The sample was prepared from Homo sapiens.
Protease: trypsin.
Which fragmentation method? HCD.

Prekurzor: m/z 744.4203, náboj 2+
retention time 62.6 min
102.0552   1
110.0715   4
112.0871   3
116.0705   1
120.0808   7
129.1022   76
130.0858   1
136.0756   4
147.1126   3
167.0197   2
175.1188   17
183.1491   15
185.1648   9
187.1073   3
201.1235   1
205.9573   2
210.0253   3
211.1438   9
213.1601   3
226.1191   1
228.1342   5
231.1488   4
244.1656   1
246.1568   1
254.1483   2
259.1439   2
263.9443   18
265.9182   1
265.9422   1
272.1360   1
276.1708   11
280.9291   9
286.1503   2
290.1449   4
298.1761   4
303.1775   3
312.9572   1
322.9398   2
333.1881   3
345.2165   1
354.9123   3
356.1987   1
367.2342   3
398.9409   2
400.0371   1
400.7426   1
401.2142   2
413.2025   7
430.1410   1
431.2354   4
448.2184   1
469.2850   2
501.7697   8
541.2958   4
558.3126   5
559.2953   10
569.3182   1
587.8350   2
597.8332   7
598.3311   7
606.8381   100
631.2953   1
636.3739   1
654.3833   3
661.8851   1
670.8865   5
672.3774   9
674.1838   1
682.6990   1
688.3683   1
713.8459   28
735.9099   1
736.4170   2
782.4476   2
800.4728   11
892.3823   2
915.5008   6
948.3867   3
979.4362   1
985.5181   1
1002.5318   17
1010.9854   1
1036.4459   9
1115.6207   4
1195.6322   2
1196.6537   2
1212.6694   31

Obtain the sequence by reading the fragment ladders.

At charge 2+, a precursor m/z of 744.4203 gives a neutral mass of 1486.826 Da.

The y series goes from the C-terminus, and its starting value is water plus a proton (19.018):
y1 175.1188: +156.1010 = R
y2 303.1775: +128.0587 = Q
y3 431.2354: +128.0579 = Q
y4 559.2953: +128.0599 = Q
y5 672.3774: +113.0821 = L/I
y6 800.4728: +128.0954 = K
y7 915.5008: +115.0280 = D
y8 1002.5318: +87.0310 = S
y9 1115.6207: +113.0889 = L/I
y10 1212.6694: +97.0487 = P
Gap from the last y ion to MH+: 275.16 = possibly F + K

b series (read from the N-terminus; start 1.007, a proton):
b2 276.1708: +275.1635 = possibly F + K
b? 688.3683: +412.1975 = an unassigned stretch

Putting the steps together: [275.1635 Da]PLSDKLQQQR. This is not a full sequence. Leu and Ile weigh the same, so both are written L.

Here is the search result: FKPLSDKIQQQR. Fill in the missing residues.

- FK: calculated 275.163, observed 275.1635
Total: 1486.826 Da calculated, 1486.826 Da from the precursor.

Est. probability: 0.99
Assigned peaks: immonium R-NH3 (112.09) | immonium F (120.08) | y1 (175.12) | internal PL-CO (183.15) | internal LS (201.12) | internal PL (211.14) | b2-NH3 (259.14) | b2 (276.17) | y2-NH3 (286.15) | internal PLS (298.18) | y2 (303.18) | b3-NH3 (356.20) | y6++ (400.74) | internal PLSD (413.20) | y3 (431.24) | b4-NH3 (469.29) | y8++ (501.77) | internal PLSDK (541.30) | y9++ (558.31) | y4 (559.30) | y10-H2O++ (597.83) | y10-NH3++ (598.33) | y10++ (606.84) | internal PLSDKI (654.38) | y11-H2O++ (661.89) | y11++ (670.89) | y5 (672.38) | b6 (688.37) | parent-NH3++ (735.91) | parent-NH3++ isotope (736.42) | y6 (800.47) | y7 (915.50) | y8 (1002.53) | y9 (1115.62) | y10-NH3 (1195.63) | y10 (1212.67)